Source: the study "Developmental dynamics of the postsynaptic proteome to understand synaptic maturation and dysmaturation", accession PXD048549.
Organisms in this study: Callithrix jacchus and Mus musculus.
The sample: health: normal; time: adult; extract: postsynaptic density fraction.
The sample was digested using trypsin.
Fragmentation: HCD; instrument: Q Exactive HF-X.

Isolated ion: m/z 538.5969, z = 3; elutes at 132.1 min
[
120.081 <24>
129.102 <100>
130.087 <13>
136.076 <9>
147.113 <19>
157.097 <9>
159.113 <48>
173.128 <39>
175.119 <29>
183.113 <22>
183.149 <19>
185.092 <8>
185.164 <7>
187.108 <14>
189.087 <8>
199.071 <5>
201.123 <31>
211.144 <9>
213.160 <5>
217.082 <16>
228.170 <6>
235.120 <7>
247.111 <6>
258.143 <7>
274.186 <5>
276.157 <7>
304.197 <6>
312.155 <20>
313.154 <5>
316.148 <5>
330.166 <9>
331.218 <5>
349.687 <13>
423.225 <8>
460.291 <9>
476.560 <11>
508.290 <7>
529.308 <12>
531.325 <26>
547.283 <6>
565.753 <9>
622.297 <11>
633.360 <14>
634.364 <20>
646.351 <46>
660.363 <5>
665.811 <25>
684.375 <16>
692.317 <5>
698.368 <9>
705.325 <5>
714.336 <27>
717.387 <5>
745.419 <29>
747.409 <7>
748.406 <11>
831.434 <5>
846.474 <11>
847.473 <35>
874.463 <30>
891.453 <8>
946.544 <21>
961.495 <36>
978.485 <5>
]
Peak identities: [(159.113, "a2"), (175.119, "y1"), (187.108, "b2"), (331.218, "y2"), (349.687, "y5²⁺"), (476.560, "y12³⁺"), (565.753, "y9²⁺"), (622.297, "y10²⁺"), (665.811, "y11²⁺"), (698.368, "y5"), (705.325, "y12-H2O²⁺"), (714.336, "y12²⁺")]
Ranking:
1) SVPSLC(cm)GVDHTERR, secure, 99%
Modified residues: carboxymethylation on C6; Formula: C65H108N22O24S; Calculated monoisotopic mass: 1612.7628 Da; Mass error: +3.8 ppm; Explained intensity: 20%; Bond coverage: 7 of 13; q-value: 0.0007; Stretches of unproven order: S1-V2, C6-D9, H10-E12
Further peaks fit a co-eluting peptide: ISEVDASVVR/2 at m/z 537.79, with b2 201.123, y2 274.186, b3 330.166, y5 531.325, y6 646.351, y7 745.419, y8 874.463, y9 961.495